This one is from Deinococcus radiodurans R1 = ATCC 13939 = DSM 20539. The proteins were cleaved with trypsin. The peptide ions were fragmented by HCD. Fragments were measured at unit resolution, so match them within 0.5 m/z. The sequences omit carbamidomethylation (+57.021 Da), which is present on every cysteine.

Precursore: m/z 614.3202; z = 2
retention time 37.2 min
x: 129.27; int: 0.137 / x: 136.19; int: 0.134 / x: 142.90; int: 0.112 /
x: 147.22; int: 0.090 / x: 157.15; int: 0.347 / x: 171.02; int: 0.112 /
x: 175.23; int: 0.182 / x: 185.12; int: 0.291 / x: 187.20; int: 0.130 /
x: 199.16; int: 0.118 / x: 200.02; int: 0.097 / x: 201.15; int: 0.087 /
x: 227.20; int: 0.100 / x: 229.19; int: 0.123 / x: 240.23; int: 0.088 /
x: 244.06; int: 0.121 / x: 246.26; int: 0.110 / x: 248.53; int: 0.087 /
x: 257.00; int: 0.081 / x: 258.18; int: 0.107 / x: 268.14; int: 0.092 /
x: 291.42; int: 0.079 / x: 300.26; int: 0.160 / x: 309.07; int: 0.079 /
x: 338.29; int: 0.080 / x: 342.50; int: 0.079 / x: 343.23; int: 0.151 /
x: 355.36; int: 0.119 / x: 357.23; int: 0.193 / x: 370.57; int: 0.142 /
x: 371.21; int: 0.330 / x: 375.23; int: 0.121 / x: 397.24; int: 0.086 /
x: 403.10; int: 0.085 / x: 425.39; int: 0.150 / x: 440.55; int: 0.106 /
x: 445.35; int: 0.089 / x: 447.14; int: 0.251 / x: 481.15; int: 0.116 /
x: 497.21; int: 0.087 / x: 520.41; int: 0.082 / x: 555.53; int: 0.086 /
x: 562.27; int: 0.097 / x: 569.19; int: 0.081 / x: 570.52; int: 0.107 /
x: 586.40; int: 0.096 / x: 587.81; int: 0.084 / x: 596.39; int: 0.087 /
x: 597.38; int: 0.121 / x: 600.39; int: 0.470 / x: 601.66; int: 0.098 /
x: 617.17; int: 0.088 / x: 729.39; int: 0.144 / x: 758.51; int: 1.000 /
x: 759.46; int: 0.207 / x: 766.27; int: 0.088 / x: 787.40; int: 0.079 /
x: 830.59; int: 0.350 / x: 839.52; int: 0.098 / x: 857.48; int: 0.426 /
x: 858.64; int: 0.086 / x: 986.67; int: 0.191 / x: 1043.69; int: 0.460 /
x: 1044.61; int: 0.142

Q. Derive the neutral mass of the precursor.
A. Take the m/z, subtract 1.00728, multiply what remains by 2, and you get 1226.626 Da.

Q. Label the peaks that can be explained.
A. 175.23 (y1); 246.26 (y2); 375.23 (y3); 600.39 (y5); 758.51 (y7); 857.48 (y8); 986.67 (y9); 1043.69 (y10); 185.12 (b2); 371.21 (b4); 229.19 (y2-NH3); 357.23 (y3-H2O); 342.50 (y6-H2O^2+); 839.52 (y8-H2O); 343.23 (a4); 157.15 (a2 or y1-H2O); 759.46 (y7 iso1); 858.64 (y8 iso1); 1044.61 (y10 iso1)

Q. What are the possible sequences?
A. ALGEVGTPQEAR (confidence 99%)

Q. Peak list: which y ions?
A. y1, y2, y3, y5, y7, y8, y9 and y10.